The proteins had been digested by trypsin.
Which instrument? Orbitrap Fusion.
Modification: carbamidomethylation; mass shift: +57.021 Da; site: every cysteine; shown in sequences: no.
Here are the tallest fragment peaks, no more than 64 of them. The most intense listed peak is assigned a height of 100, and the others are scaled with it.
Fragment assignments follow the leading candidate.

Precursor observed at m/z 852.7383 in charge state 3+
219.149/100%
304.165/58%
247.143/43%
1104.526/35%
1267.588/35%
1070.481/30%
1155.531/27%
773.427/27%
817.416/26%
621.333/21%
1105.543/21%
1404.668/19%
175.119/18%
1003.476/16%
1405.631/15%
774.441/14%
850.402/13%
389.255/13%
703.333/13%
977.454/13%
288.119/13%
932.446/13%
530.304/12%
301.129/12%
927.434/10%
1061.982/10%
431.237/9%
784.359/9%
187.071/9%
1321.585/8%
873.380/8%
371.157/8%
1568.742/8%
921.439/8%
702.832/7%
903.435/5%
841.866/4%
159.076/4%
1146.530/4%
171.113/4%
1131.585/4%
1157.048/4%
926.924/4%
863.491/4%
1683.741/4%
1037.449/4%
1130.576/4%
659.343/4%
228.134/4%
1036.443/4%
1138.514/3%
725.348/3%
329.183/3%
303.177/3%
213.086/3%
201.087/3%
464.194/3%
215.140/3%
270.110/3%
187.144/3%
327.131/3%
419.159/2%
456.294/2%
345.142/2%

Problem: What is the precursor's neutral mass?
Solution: 2555.193 Da. Working: subtract the proton mass 1.00728 from the m/z, then multiply by 3.

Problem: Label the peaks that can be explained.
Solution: y1 +R 175.12; y2 +Q 303.18; y3 +Q 431.24; y4 +V 530.30; y5 +E 659.34; y7 +SA 817.42; y8 +D 932.45; y9 +A 1003.48; y10 +T 1104.53; y11 +Y 1267.59; y12²⁺ +H 702.83; y13²⁺ +Y 784.36; y14²⁺ +D 841.87; y16²⁺ +GL 926.92; y17²⁺ +T 977.45; y19²⁺ +GE 1070.48; y21²⁺ +GI 1155.53; b2 +FV 247.14; b3 +G 304.17; y21-H2O²⁺ 1146.53; a2 219.15; int(TG) 159.08; int(GI) 171.11; int(GE) 187.07; int(AE) 201.09; int(VQ) 228.13; int(GET-H2O) 270.11; int(GET) 288.12; int(YH) 301.13; int(GETG) 345.14; int(YHY) 464.19

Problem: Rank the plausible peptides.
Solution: FVGIGETGLDYHYTADSAEVQQR
Match probability: 0.99
Competing matches: none close

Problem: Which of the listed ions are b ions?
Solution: b2 and b3.

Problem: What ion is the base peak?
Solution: m/z 219.149 is a2: the first 2 residues (FV), charge 1+, minus CO.

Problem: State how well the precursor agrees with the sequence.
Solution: Using the theoretical m/z of 852.7382, one obtains an error of +0.1 ppm.

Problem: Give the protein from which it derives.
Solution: Hydrolase, TatD family (SPO2742, Q5LPV7, Ruegeria pomeroyi), residues 95 to 117.